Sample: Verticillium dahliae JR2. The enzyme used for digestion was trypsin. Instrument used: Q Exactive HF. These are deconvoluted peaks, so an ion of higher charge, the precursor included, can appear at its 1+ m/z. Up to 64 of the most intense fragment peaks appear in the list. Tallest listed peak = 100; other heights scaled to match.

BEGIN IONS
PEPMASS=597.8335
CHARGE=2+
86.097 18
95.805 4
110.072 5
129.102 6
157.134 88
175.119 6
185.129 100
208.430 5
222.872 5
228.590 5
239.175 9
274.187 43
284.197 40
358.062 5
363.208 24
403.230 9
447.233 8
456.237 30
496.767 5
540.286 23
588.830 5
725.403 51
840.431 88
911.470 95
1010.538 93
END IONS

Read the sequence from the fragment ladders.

Neutral mass 1193.652 Da (precursor m/z 597.8335, 2+).

y ladder from the C-terminus, baseline water + proton = 19.018:
y1 175.119: +156.101 = R
y2 274.187: +99.068 = V
y3 403.230: +129.043 = E
y4 540.286: +137.056 = H
y6 725.403: +185.117 = a gap that fits G + K (order open)
y7 840.431: +115.028 = tentatively D
y8 911.470: +71.039 = A
y9 1010.538: +99.068 = V
Interval from the last y ion to the full peptide (MH+): 184.12 = a gap that fits A + L/I (order open)

For the b series, read from the N-terminus and start from a proton (1.007):
b2 185.129: +184.122 = a gap that fits A + L/I (order open)
b3 284.197: +99.068 = V

That gives <184.122>VA<115.028><185.117>HEVR; these steps do not settle the rest.

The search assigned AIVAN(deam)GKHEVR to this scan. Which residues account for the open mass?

184.122: AI, 184.121 by calculation
115.028: N(deam), 115.027 by calculation
185.117: GK, 185.116 by calculation
Peptide mass: 1193.652 Da (calculated).

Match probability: 99%
Fragment ions: 86.097 [immonium L/I], 110.072 [immonium H], 157.134 [a2], 175.119 [y1], 185.129 [b2], 274.187 [y2], 284.197 [b3], 363.208 [y6²⁺], 403.230 [y3], 447.233 [y8-H2O²⁺], 456.237 [y8²⁺], 496.767 [y9-H2O²⁺], 540.286 [y4], 588.830 [parent-H2O²⁺], 725.403 [y6], 840.431 [y7], 911.470 [y8], 1010.538 [y9]